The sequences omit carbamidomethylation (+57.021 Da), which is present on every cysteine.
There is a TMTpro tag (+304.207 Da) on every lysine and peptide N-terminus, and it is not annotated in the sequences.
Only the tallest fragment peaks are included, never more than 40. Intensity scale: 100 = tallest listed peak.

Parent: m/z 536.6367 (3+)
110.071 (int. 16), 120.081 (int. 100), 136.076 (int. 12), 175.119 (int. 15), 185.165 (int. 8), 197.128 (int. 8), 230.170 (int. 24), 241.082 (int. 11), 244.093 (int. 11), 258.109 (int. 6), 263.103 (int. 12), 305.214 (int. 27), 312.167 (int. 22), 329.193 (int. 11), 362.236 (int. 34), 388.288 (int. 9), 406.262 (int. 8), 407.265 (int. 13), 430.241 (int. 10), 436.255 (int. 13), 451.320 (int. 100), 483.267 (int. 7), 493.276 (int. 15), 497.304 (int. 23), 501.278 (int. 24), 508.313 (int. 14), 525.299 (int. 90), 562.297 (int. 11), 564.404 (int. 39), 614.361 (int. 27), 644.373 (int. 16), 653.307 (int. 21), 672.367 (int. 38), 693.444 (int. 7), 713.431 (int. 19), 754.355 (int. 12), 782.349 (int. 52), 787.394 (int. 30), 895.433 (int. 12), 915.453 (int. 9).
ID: GYFDQELK
Match probability: 99%
Modifications: only the fixed ones
Elemental formula: C62[13C]14H116N12[15N]4O21
Monoisotopic mass: 1606.8852 Da
Explained intensity: 59%
Backbone bonds with an ion: 7 of 7
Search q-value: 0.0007
Species: Homo sapiens
Interpreted peaks: 451.320 -> y1 | 564.404 -> y2 | 693.444 -> y3 | 362.236 -> b1 | 525.299 -> b2 | 672.367 -> b3 | 787.394 -> b4 | 915.453 -> b5 | 497.304 -> a2 | 644.373 -> a3 | 244.093 -> int DQ | 258.109 -> int QE | 263.103 -> int FD | 120.081 -> Imm-F | 136.076 -> Imm-Y | 305.214 -> whole tag
Apparently also in the isolation window: MGCEIVIATPGR [z=3] - 175.119 -> y1 | 329.193 -> y3 | 430.241 -> y4 | 493.276 -> b2 | 501.278 -> y5 | 614.361 -> y6 | 653.307 -> b3 | 713.431 -> y7 | 782.349 -> b4 | 895.433 -> b5

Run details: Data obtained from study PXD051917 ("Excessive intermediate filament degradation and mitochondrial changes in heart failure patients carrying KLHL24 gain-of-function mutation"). The sample was obtained from Homo sapiens. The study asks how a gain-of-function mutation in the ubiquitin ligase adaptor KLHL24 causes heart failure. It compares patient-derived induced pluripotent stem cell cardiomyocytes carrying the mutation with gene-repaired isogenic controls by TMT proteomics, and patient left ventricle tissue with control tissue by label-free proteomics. The proteins underwent trypsin digestion. Fragmentation by HCD; spectra measured on Orbitrap Exploris 480.